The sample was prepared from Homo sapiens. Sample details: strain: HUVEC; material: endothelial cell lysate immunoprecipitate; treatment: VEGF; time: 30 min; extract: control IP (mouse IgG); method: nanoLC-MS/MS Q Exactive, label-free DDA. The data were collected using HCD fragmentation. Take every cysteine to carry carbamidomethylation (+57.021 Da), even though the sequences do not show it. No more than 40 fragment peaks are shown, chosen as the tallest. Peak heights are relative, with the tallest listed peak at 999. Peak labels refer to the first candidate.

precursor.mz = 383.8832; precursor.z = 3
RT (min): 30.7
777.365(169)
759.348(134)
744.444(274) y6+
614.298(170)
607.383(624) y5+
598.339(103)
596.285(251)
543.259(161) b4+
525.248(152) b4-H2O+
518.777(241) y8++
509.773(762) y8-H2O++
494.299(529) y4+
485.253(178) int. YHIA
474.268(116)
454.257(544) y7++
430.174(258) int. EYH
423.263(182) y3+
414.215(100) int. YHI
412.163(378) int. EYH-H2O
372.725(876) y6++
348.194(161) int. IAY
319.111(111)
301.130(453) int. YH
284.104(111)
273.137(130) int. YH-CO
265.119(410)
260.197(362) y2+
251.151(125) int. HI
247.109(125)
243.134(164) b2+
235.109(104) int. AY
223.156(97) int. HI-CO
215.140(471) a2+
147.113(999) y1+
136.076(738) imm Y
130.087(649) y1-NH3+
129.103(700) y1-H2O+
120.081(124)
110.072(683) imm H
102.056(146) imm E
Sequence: LEYHIAYLK
Conf.: 0.99
Alternative assignments: -
Elemental formula: C56H84N12O14
Monoisotopic mass: 1148.6230 Da
Intensity explained: 86%
Bond coverage: 8 of 8
Protein match: RNA-binding protein FXR1 (FXR1, P51114)
Location: 351-359
Order taken from the database: none